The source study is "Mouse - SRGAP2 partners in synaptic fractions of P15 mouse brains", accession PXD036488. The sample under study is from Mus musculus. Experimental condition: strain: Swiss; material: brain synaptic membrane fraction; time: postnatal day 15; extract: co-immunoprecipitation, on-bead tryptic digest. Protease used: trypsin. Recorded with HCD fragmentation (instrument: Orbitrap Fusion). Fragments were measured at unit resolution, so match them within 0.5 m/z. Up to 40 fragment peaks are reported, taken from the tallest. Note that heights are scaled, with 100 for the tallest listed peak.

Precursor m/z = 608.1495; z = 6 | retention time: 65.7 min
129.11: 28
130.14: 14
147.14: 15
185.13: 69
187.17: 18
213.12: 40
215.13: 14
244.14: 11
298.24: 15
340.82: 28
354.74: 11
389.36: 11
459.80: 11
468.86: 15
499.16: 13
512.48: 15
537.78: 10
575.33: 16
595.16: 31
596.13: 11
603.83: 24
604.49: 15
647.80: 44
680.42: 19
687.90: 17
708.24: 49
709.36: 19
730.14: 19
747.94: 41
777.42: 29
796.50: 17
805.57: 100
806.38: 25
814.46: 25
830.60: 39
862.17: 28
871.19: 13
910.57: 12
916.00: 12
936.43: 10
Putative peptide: IVITGDADIDHDQVLVQAIKEAKEQHPDMSVTK
Certainty: very likely
Modified residues: none
Elemental formula: C157H259N43O54S
Calculated mass: 3642.8563 Da
Explained intensity: 35%
Cleavages seen: 7 of 32
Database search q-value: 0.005
Protein match: Protein 4.1 (Epb41, P48193)
Location: 814-846
Residues whose order the peaks leave open: I1-V2, I3-V16, Q17-A18, K20-H26, D28-T32
Annotation: 185.13 a2 | 647.80 y17+++ | 213.12 b2 | 777.42 y7 | 129.11 y1-H2O | 340.82 y6++ | 814.46 y14++ | 680.42 y6 | 147.14 y1 | 298.24 a3 | 871.19 y15++ | 389.36 y7++